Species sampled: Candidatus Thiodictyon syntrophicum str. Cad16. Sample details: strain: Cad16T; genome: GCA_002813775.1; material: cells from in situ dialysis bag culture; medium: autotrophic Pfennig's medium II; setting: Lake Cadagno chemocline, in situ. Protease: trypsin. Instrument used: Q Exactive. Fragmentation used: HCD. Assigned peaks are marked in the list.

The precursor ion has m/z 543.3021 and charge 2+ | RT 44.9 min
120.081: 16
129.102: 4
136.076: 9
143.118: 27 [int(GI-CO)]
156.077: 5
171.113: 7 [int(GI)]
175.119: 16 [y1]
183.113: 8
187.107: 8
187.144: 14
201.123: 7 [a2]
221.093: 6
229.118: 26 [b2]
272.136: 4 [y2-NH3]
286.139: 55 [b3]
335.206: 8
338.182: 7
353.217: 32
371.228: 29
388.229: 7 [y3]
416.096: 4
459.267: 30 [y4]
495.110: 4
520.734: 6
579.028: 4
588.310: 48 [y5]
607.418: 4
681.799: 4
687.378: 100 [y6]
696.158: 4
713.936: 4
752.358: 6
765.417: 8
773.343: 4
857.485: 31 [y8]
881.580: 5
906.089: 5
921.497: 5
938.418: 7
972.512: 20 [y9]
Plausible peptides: {"LDGIVEAVNR": "99%"}
Formula: C46H80N14O16 | Calculated mass: 1084.5877 Da | Matched intensity: 63% | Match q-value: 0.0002 | Protein: Efflux transporter periplasmic adaptor subunit (THSYN_02235, A0A2K8U2T6) | Taxon: Candidatus Thiodictyon | Neutral mass: 1084.590 Da | Stretches of unproven order: V8-N9